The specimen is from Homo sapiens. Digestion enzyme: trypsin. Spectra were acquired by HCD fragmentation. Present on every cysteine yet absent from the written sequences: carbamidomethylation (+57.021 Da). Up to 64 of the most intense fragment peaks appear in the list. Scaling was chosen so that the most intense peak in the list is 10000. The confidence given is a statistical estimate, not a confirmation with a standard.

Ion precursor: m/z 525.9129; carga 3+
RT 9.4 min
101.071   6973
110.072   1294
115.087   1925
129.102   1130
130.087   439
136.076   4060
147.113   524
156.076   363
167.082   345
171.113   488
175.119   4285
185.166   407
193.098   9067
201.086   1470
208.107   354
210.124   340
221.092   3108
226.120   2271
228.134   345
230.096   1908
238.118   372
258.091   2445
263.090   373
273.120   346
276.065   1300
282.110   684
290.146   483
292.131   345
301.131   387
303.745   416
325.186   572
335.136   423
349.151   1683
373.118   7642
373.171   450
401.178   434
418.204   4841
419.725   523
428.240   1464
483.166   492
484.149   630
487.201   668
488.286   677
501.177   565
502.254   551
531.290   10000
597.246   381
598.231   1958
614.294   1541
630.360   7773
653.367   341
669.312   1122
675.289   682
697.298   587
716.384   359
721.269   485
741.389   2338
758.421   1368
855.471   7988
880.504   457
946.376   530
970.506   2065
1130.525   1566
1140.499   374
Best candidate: GYQPCDPQVIQDR
P(correct): 99%
Competing matches: none
PTMs: only the fixed ones; Formula: C66H102N20O23S; Calculated monoisotopic mass: 1574.7147 Da; Precursor error: +1.3 ppm; Intensity explained: 84%; Bond coverage: 11 of 12; Protein's organism: Homo sapiens; Measured neutral mass: 1574.717 Da; Residues the ladder does not order: G1-Y2
Fragment assignments: 531.290 = y4 | 193.098 = a2 | 855.471 = y7 | 630.360 = y5 | 373.118 = PCD internal | 101.071 = imm. Q | 418.204 = y3 | 175.119 = y1 | 136.076 = imm. Y | 221.092 = b2 | 258.091 = PC internal | 741.389 = y6-NH3 | 226.120 = QP internal | 970.506 = y8 | 598.231 = PCDPQ internal | 230.096 = PC-CO internal | 349.151 = b3 | 1130.525 = y9 | 614.294 = y10++ | 428.240 = y7++ | 758.421 = y6 | 276.065 = CD internal | 669.312 = y11-H2O++ | 697.298 = PCDPQV internal | 325.186 = PQV internal | 501.177 = QPCD internal | 946.376 = b8 | 419.725 = y7-NH3++ | 721.269 = b6 | 290.146 = y2 | 401.178 = y3-NH3 | 1140.499 = b10-H2O | 273.120 = y2-NH3 | 228.134 = QV internal | 292.131 = YQ internal